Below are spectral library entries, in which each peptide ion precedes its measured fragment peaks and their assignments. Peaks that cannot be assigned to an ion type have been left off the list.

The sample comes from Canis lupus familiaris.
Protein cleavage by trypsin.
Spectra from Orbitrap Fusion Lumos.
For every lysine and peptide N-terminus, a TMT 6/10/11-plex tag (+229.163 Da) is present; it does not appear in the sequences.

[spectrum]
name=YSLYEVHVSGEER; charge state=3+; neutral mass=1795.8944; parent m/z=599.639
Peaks
110.071;49 Imm-H
136.075;18 Imm-Y
158.092;7 y1-NH3
175.119;30 y1
209.139;18 internal VH-CO
230.170;29 tag ion
237.134;16 internal VH
304.161;25 y2
393.233;7 b1
407.197;15 y7++
480.266;20 b2
490.226;7 y4
561.295;8 b7++
565.354;9 a3
575.337;6 b3-H2O
577.258;70 y5
593.350;47 b3
658.314;5 y6-H2O
676.327;70 y6
728.419;9 a4
756.413;43 b4
813.386;35 y7
857.460;13 a5
885.456;100 b5
912.452;6 y8
956.528;10 a6
984.524;46 b6
Confidence: 99%

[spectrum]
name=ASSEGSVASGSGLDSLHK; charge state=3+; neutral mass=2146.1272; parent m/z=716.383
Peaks
110.071;9 Imm-H
230.170;28 tag ion
376.276;55 y1
388.240;6 b2
414.743;6 y5++
475.272;6 b3
495.325;4 y2-H2O
499.796;4 y7++
513.335;100 y2
571.823;4 y9++
604.315;13 b4
615.339;4 y10++
626.420;13 y3
661.336;19 b5
713.451;30 y4
720.374;11 a6
730.358;30 b6-H2O
748.368;74 b6
819.443;10 a7
828.478;29 y5
829.426;26 b7-H2O
847.438;35 b7
918.475;34 b8
941.562;4 y6
998.584;10 y7
1005.508;10 b9
1062.529;5 b10
1085.616;6 y8
1142.638;9 y9
1149.560;8 b11
1188.575;3 b12-H2O
1206.582;14 b12
1229.671;12 y10
1300.707;8 y11
1434.696;5 b14
1521.731;4 b15
Confidence: 99%

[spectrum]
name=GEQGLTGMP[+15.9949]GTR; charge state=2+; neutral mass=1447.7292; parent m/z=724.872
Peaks
158.092;15 y1-NH3
175.118;46 y1
230.170;55 tag ion
272.124;16 internal P[+15.9949]GT
287.191;18 b1
316.161;12 y3-NH3
388.240;24 a2
416.235;31 b2
429.209;78 y4-NH3
446.236;30 y4
516.299;9 a3
544.293;25 b3
601.314;44 b4
634.297;22 y6
686.404;23 a5
714.399;39 b5
715.863;10 precursor-H2O++
716.357;20 precursor-NH3++
735.349;18 y7
815.448;15 b6
872.468;100 b7
905.451;28 y9
975.513;32 a8
1003.509;69 b8
1033.509;38 y10
1162.549;15 y11
Confidence: 98%

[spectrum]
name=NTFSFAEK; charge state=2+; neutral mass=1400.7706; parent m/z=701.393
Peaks
230.170;100 tag ion
316.218;7 a1
344.213;20 b1
376.275;37 y1
417.266;15 a2
445.260;25 b2
505.319;20 y2
576.356;22 y3
592.329;10 b3
679.365;21 b4
723.425;9 y4
798.436;9 a5
808.417;8 b5-H2O
810.455;19 y5
826.429;14 b5
897.466;20 b6
957.523;12 y6
1026.508;16 b7
1058.576;13 y7
Confidence: 99%

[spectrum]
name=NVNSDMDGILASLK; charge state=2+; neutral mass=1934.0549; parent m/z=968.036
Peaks
230.170;100 tag ion
344.213;70 b1
376.276;64 y1
415.287;36 a2
443.281;39 b2
489.359;33 y2
557.325;28 b3
576.392;47 y3
647.434;35 y4
759.384;55 b5
760.513;31 y5
930.619;62 y7
959.521;50 precursor-NH3++
1005.451;86 b7
1062.471;55 b8
1147.559;20 a9
1175.558;62 b9
1176.691;32 y9
1288.649;21 b10
Confidence: 99%

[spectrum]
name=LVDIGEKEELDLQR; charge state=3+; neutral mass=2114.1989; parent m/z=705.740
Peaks
175.119;30 y1
230.170;100 tag ion
315.260;10 a1
343.254;20 b1
416.262;46 y3
442.322;14 b2
557.349;41 b3
630.364;8 y8++
670.432;12 b4
699.732;9 precursor-H2O+++
856.497;12 b6
886.984;15 y13++
1471.840;15 b9
1558.865;36 y11
1699.956;61 b11
Confidence: 99%